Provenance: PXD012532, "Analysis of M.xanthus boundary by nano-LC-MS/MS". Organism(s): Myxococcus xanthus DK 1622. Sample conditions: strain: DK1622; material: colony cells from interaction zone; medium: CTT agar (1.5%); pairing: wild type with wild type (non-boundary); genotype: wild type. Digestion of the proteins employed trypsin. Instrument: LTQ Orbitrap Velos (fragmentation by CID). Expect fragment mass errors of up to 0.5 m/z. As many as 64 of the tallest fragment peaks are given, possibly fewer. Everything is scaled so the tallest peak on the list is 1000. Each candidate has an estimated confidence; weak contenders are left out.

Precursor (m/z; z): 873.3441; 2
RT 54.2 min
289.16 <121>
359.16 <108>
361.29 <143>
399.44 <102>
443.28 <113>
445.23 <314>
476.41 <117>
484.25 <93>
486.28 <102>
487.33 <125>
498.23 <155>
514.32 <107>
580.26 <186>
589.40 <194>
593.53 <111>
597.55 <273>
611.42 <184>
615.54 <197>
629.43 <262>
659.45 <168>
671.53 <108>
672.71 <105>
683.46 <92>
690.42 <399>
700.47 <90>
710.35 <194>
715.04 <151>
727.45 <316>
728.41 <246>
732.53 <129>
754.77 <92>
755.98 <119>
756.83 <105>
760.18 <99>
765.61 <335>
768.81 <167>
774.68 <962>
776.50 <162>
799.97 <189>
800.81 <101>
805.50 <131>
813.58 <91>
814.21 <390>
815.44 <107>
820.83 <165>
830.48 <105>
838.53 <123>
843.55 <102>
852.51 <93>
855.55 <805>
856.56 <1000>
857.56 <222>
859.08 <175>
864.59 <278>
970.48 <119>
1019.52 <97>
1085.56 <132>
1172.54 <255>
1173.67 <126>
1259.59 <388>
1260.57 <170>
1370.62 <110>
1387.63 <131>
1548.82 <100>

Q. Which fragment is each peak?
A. 443.28 = y_3; 580.26 = y_4; 727.45 = y_5; 856.56 = y_6; 970.48 = y_7; 1085.56 = y_8; 1172.54 = y_9; 1259.59 = y_10; 1387.63 = y_11; 774.68 = y_12++; 359.16 = b_3; 487.33 = b_4; 776.50 = b_7; 1019.52 = b_9; 732.53 = b_12++; 814.21 = b_13++; 1370.62 = y_11-NH3; 765.61 = y_12-H2O++; 864.59 = prec-H2O++; 857.56 = y_6 M+1; 1173.67 = y_9 M+1; 1260.57 = y_10 M+1

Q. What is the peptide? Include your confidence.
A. VVC[Carbamidomethyl]QSSDNEFHC[Carbamidomethyl]YT (confident)

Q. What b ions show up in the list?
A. b3, b4, b7, b9, b12 and b13.